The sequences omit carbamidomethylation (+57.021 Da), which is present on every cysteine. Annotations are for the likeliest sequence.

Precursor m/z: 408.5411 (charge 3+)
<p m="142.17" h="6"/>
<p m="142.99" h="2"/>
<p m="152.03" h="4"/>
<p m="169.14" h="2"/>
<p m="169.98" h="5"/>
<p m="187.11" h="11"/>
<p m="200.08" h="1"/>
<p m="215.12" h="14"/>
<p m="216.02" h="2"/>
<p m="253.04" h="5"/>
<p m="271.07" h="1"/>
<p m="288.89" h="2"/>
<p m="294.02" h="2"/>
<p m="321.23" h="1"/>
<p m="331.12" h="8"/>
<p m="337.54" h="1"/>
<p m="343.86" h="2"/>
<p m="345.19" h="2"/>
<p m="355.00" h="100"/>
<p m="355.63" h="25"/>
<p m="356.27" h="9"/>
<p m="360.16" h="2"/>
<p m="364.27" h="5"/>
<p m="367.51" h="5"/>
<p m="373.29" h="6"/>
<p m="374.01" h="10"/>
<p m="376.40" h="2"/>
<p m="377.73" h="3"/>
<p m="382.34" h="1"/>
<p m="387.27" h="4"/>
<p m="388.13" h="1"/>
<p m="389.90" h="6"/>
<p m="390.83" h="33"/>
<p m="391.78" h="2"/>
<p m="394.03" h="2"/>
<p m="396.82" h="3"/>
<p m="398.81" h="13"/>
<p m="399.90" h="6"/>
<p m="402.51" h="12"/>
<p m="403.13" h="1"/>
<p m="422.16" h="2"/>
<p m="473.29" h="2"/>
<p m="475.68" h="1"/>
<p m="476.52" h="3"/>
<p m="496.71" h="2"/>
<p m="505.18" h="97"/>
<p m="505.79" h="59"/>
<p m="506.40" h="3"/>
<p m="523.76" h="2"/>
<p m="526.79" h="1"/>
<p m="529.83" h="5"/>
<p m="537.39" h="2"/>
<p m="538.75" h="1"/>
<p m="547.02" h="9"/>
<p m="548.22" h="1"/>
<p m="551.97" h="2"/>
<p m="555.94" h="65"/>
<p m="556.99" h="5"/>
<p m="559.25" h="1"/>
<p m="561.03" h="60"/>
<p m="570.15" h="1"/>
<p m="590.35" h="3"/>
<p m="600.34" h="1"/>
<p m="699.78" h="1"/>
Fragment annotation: a2 (187.11), b2 (215.12), y2 (294.02), y6++ (355.00), precursor-H2O+++ (402.51), y3 (422.16), y9++ (505.18), y10-H2O++ (547.02), y10++ (555.94)
ID: LTGENTADKM(ox)K
Match confidence: 0.95
Runners-up: none
Modified residues: oxidation on M10; Elemental formula: C49H86N14O20S; Calculated mass: 1222.5864 Da; Precursor error: +12.3 ppm; Explained intensity: 48%; Cleavages seen: 5 of 10; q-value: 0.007; Measured neutral mass: 1222.601 Da

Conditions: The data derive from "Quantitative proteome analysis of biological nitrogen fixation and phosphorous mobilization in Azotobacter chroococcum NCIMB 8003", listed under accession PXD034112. Digestion protease: trypsin. Peptides were fragmented with CID and the spectra were recorded on Orbitrap Fusion. The fragment scans are low resolution (about ±0.5 m/z).